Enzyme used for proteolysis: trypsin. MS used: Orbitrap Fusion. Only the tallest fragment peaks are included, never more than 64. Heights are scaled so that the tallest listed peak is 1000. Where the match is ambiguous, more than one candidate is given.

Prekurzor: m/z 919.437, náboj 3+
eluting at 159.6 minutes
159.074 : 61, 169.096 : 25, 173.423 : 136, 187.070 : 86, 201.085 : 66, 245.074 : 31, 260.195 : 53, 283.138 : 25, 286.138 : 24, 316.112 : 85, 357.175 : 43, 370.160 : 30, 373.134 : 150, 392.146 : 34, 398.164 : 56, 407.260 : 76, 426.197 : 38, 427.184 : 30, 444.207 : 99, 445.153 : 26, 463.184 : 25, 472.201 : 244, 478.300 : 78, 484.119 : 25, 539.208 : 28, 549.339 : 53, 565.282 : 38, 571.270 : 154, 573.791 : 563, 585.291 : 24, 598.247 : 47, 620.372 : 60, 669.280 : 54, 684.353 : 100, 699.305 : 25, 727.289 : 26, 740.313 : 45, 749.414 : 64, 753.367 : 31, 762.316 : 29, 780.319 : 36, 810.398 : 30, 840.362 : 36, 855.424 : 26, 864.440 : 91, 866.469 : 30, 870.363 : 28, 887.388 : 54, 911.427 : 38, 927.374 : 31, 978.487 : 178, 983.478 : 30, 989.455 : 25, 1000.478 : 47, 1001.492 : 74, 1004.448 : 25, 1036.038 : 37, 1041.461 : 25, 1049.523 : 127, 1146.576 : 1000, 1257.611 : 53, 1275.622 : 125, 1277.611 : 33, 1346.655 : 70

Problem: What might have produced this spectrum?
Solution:
* DAEGVVLSTFFDEAEPANDEAAAFIK, probability 99%

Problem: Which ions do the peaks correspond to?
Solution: 260.195 y2, 407.260 y3, 478.300 y4, 549.339 y5, 620.372 y6, 749.414 y7, 864.440 y8, 978.487 y9, 1049.523 y10, 1146.576 y11, 573.791 y11^2, 1275.622 y12, 1346.655 y13, 187.070 b2, 316.112 b3, 373.134 b4, 472.201 b5, 571.270 b6, 684.353 b7, 565.282 y11-17^2, 1257.611 y12-18, 753.367 b8-18, 1001.492 b10-18, 159.074 a2, 444.207 a5, 169.096 internal PA, 201.085 internal AE, 245.074 internal DE, 283.138 internal PAN, 286.138 internal EGV, 357.175 internal AEGV, 392.146 internal FDE, 398.164 internal PAND, 427.184 internal EAEP, 445.153 internal DEAE, 539.208 internal FFDE, 598.247 internal PANDEA